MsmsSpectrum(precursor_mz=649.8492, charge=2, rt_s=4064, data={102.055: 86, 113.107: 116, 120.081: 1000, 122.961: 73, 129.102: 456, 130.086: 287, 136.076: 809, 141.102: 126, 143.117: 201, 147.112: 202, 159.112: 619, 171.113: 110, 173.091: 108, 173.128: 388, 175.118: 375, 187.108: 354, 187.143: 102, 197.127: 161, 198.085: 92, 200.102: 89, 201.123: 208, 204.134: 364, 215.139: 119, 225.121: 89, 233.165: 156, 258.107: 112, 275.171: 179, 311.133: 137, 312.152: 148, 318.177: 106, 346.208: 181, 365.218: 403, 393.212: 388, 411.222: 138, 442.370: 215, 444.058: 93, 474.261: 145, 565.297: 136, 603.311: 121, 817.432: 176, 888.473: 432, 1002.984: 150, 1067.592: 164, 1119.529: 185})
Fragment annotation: 147.11 y1 | 204.13 y2 | 275.17 y3 | 346.21 y4 | 474.26 y5 | 603.31 y6 | 817.43 y8 | 888.47 y9 | 225.12 b2 | 312.15 b3 | 411.22 b4 | 129.10 y1-H2O | 130.09 y1-NH3 | 187.11 y2-NH3 | 393.21 b4-H2O | 565.30 b6-H2O | 197.13 a2 | 200.10 int. AAG | 102.06 imm(E)
Shortlist:
- [Gln->pyro-Glu]-QISVATIEQAAGK - 99%
Mods: cyclisation to pyroglutamate on the N-terminus
Elemental formula: C56H95N15O20
Calculated mass: 1297.6878 Da
Intensity explained: 40%
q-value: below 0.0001
From protein: Glycoside hydrolase family 3 N-terminal domain-containing protein (HMPREF9195_02021, A0AA87NL36)
Measured neutral mass: 1297.684 Da

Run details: Conditions of this sample: material: cell pellet. The digest was prepared with trypsin. Recorded on Q Exactive.